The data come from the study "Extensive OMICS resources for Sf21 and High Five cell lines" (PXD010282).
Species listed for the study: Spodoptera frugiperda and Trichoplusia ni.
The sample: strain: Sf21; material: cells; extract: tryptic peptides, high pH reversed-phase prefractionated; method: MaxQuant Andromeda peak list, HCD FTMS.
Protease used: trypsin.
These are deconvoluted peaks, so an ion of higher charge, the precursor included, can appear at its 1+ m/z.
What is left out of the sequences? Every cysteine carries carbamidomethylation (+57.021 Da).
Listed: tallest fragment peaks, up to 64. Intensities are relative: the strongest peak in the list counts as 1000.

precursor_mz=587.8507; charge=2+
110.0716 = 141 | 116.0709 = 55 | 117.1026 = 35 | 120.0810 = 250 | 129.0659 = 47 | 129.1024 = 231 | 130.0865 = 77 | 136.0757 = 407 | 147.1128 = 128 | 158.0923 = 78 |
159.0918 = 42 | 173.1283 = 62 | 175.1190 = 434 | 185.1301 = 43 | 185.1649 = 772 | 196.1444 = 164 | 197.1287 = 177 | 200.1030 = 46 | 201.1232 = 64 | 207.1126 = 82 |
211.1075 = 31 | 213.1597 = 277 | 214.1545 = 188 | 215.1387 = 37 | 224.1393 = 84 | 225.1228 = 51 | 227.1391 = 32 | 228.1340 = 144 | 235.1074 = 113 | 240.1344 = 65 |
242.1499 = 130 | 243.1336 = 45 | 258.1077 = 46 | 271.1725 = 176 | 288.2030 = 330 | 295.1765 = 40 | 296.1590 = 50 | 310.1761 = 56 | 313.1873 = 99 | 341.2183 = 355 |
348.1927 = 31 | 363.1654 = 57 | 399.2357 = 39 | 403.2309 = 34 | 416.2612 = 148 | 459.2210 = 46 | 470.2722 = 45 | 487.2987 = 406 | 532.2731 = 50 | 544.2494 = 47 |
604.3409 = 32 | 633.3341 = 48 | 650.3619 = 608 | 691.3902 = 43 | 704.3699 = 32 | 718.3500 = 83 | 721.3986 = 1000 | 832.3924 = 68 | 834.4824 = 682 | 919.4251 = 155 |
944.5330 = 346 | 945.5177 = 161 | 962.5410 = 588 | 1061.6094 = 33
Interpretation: LVQLAYAQIR, 99%
Formula: C54H91N15O14
Monoisotopic mass: 1173.6870 Da
Precursor error: -0.1 ppm
Share of listed intensity explained: 70%
Neutral mass: 1173.687 Da
Order not fixed by the main ion series: none
Assignments:
110.0716 = 141 <n/a> | 116.0709 = 55 <n/a> | 117.1026 = 35 <n/a> | 120.0810 = 250 <n/a> | 129.0659 = 47 <n/a> | 129.1024 = 231 <n/a> | 130.0865 = 77 <n/a> | 136.0757 = 407 <immonium Y> | 147.1128 = 128 <n/a> | 158.0923 = 78 <y1-NH3> |
159.0918 = 42 <n/a> | 173.1283 = 62 <n/a> | 175.1190 = 434 <y1> | 185.1301 = 43 <internal LA> | 185.1649 = 772 <a2> | 196.1444 = 164 <n/a> | 197.1287 = 177 <n/a> | 200.1030 = 46 <internal AQ> | 201.1232 = 64 <n/a> | 207.1126 = 82 <internal AY-CO> |
211.1075 = 31 <n/a> | 213.1597 = 277 <b2> | 214.1545 = 188 <internal QL-CO> | 215.1387 = 37 <n/a> | 224.1393 = 84 <n/a> | 225.1228 = 51 <n/a> | 227.1391 = 32 <n/a> | 228.1340 = 144 <internal VQ> | 235.1074 = 113 <internal AY> | 240.1344 = 65 <n/a> |
242.1499 = 130 <internal QL> | 243.1336 = 45 <n/a> | 258.1077 = 46 <n/a> | 271.1725 = 176 <n/a> | 288.2030 = 330 <y2> | 295.1765 = 40 <n/a> | 296.1590 = 50 <n/a> | 310.1761 = 56 <n/a> | 313.1873 = 99 <internal QLA> | 341.2183 = 355 <b3> |
348.1927 = 31 <internal LAY> | 363.1654 = 57 <internal YAQ> | 399.2357 = 39 <y3-NH3> | 403.2309 = 34 <n/a> | 416.2612 = 148 <y3> | 459.2210 = 46 <n/a> | 470.2722 = 45 <y4-NH3> | 487.2987 = 406 <y4> | 532.2731 = 50 <n/a> | 544.2494 = 47 <n/a> |
604.3409 = 32 <n/a> | 633.3341 = 48 <y5-NH3> | 650.3619 = 608 <y5> | 691.3902 = 43 <n/a> | 704.3699 = 32 <y6-NH3> | 718.3500 = 83 <n/a> | 721.3986 = 1000 <y6> | 832.3924 = 68 <n/a> | 834.4824 = 682 <y7> | 919.4251 = 155 <n/a> |
944.5330 = 346 <n/a> | 945.5177 = 161 <y8-NH3> | 962.5410 = 588 <y8> | 1061.6094 = 33 <y9>